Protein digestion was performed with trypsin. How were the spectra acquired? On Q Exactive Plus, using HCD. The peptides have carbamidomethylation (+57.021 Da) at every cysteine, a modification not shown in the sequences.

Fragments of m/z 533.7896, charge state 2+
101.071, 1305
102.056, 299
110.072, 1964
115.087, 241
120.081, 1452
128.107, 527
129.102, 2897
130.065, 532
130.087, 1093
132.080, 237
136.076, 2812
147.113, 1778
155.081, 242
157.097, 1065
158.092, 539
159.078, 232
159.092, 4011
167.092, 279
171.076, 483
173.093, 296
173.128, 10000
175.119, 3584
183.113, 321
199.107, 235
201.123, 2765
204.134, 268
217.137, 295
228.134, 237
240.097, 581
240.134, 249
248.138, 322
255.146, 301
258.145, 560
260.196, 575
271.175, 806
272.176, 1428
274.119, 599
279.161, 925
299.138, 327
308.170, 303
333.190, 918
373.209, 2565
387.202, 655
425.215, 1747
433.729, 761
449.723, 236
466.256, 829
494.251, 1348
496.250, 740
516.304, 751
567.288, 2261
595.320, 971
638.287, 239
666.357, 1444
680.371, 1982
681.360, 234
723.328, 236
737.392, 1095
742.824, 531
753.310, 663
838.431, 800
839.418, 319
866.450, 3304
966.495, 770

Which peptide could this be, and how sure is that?
TVWLGHPEK, 99%

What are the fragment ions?
Imm-E (102.056), Imm-H (110.072), y1-H2O+ (129.102), y1-NH3+ (130.087), y1+ (147.113), Imm-W (159.092), a2+ (173.128), b2-H2O+ (183.113), b2+ (201.123), y2-H2O+ (258.145), internal LGH (308.170), y3+ (373.209), b3+ (387.202), y7-NH3++ (425.215), y7++ (433.729), internal WLGH (494.251), y5+ (567.288), y6+ (680.371), y7+ (866.450)

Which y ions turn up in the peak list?
y1, y3, y5, y6 and y7.

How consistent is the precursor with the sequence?
+3.7 ppm, based on a calculated m/z of 533.7876.